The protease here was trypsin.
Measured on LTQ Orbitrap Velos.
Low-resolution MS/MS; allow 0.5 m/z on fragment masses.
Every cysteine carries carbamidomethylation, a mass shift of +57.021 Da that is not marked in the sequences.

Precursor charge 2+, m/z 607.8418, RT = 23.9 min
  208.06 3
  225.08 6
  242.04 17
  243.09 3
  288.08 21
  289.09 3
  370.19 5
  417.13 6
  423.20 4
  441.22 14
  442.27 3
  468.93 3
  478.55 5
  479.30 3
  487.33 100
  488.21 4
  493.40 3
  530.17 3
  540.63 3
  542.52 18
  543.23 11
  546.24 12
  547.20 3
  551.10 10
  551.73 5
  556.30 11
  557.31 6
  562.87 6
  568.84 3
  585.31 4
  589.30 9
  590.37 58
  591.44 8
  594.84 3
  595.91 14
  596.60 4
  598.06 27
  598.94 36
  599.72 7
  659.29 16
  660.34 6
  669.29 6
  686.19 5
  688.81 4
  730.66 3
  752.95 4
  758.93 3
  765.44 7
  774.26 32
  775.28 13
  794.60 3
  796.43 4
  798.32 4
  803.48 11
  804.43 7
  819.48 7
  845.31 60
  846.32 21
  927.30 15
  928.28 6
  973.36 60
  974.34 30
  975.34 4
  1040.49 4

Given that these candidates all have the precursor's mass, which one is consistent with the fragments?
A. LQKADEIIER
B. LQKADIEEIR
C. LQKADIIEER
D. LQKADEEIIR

Candidate B, LQKADIEEIR. Per candidate, the matched b and y ions number 15 for A, 18 for B, 14 for C and 15 for D.

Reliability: almost certain
Peak annotations: y2 (288.08), y3 (417.13), y4 (546.24), y5 (659.29), y6 (774.26), y7 (845.31), y8 (973.36), y8 2+ (487.33), y9 2+ (551.10), b2 (242.04), b3 (370.19), b4 (441.22), b5 (556.30), b6 (669.29), b7 (798.32), b8 (927.30), b9 (1040.49), b2-NH3 (225.08), b4-H2O (423.20), p-H2O 2+ (598.94), b4 iso1 (442.27), y4 iso1 (547.20), y5 iso1 (660.34), y6 iso1 (775.28), y7 iso1 (846.32), b8 iso1 (928.28), y8 iso1 (974.34)